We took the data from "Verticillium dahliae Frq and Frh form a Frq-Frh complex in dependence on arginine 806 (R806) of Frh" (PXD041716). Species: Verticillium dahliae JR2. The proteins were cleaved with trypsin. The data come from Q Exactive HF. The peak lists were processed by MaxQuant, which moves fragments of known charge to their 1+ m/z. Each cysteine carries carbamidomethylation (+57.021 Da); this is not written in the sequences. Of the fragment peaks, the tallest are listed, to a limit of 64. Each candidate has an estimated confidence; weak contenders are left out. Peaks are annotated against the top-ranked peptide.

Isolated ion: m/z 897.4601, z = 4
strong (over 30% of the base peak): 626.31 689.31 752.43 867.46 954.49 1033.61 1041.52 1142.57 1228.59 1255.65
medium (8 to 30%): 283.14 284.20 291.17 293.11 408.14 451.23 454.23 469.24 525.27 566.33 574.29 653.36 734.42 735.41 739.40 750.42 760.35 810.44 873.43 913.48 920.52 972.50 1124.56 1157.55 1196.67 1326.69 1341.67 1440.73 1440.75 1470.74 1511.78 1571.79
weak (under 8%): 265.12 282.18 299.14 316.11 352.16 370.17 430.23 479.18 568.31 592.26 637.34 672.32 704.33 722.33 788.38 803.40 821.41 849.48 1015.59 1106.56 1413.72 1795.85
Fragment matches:
291.17,y(3) +SGK
454.23,y(4) +Y
525.27,y(5) +A
626.31,y(6) +T
739.40,y(7) +L
810.44,y(8) +A
867.46,y(9) +G
954.49,y(10) +S
1041.52,y(11) +S
1142.57,y(12) +T
1255.65,y(13) +I
1326.69,y(14) +A
1413.72,y(15) +S
1470.74,y(16) +G
1571.79,y(17) +T
284.20,b(3) +AIV
566.33,b(6) +PNA
653.36,b(7) +S
752.43,b(8) +V
849.48,b(9) +P
920.52,b(10) +A
1033.61,b(11) +L
1196.67,b(12) +Y
1440.73,b(14) +ED
1511.78,b(15) +A
1124.56,y(12)-H2O
734.42,b(8)-H2O
1015.59,b(11)-H2O
265.12,internal YE-CO
282.18,internal PAL
283.14,internal PNA
293.11,internal YE
316.11,internal EDA
370.17,internal PNAS
408.14,internal YED
469.24,internal PNASV
479.18,internal YEDA
689.31,internal PALYED
Candidates, best first:
1. AIVPNASVPALYEDALVYETGSAITSSGALTAYSGK, very high, 99%
Mods: none
Monoisotopic mass: 3585.8090 Da
Error: +0.6 ppm
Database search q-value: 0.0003
Residues the ladder does not order: A1-V3, P4-A6, E13-D14, L16-E19, S34-K36